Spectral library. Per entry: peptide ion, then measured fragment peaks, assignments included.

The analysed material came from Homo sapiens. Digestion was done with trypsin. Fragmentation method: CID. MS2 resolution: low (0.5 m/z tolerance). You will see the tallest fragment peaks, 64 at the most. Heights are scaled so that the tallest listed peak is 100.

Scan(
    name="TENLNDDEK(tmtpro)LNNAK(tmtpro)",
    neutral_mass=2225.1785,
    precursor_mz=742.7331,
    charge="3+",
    peakList=[(345.18, 13, "b3"), (388.32, 18), (451.30, 100, "y1"), (452.35, 22, "y1 isotope"), (522.36, 79, "y2"), (523.42, 21, "y2 isotope"), (628.30, 16), (636.42, 86, "y3"), (637.43, 39, "y3 isotope"), (648.48, 28), (648.89, 23), (660.40, 15), (660.72, 15), (665.35, 19), (666.22, 62, "y12^3+"), (673.83, 23), (674.30, 13), (682.36, 24, "b9^2+"), (682.85, 19), (687.46, 15), (689.34, 30), (689.88, 16), (699.62, 21), (710.42, 14), (711.50, 20), (712.88, 25, "y7^2+"), (713.37, 24), (721.33, 16), (721.87, 21), (725.49, 78), (726.31, 34), (729.75, 23), (730.33, 36), (730.91, 38), (731.38, 76), (731.85, 53), (733.40, 17, "y4-NH3"), (734.29, 18), (750.49, 53, "y4"), (751.44, 25, "y4 isotope"), (770.42, 27, "y8^2+"), (770.95, 25), (778.89, 13), (787.32, 21), (787.87, 14), (795.88, 19, "b11^2+"), (796.36, 20), (827.93, 42, "y9^2+"), (828.51, 22), (844.43, 23), (844.90, 17), (852.92, 21, "b12^2+"), (853.47, 26), (863.58, 44, "y5"), (864.53, 21, "y5 isotope"), (871.39, 18), (877.02, 14), (879.93, 21), (880.46, 30), (884.97, 37, "y10^2+"), (885.46, 35), (885.93, 17), (888.42, 24), (888.93, 31, "b13^2+")]
)
Probability: 0.99